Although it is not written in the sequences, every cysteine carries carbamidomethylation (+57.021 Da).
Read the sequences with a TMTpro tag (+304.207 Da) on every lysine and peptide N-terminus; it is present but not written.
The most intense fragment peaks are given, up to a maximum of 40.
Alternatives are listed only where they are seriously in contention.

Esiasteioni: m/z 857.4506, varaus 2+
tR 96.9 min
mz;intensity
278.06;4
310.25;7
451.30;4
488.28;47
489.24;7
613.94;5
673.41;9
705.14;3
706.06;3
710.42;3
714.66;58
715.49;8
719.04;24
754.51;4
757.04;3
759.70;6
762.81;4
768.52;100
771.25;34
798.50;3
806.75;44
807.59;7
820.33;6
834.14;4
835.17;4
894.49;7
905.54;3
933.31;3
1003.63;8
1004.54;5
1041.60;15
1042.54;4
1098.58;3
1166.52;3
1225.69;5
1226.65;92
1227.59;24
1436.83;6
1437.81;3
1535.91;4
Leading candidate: NFTNLFGQPLVC
Probability: 99%
Formula: C72[13C]7H121N17[15N]2O21S; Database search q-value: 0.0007; Protein: Protein SCAI (SCAI, Q8N9R8); Organism: Homo sapiens; Measured neutral mass: 1712.887 Da
Fragment matches: {"1226.65": "b8", "488.28": "y4", "1227.59": "b8 isotope", "1041.60": "b6", "673.41": "y6", "894.49": "b5", "489.24": "y4 isotope", "1436.83": "b10", "820.33": "y7", "1535.91": "b11", "278.06": "y2", "1042.54": "b6 isotope", "1437.81": "b10 isotope", "1098.58": "b7"}

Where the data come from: Source species: Homo sapiens. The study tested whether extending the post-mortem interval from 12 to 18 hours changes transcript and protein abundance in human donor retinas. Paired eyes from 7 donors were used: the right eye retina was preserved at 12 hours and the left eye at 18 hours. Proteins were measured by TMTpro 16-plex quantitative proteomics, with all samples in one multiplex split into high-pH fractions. Recorded for this sample: material: retina (macular punch inferior to fovea); mixed in multiplex: post-mortem interval 12 h and 18 h, 7 donors; fraction: high pH fraction 32% acetonitrile. The protein sample was treated with trypsin for digestion. The spectra come from Orbitrap Eclipse, and fragmentation was by CID. MS2 resolution: low (0.5 m/z tolerance).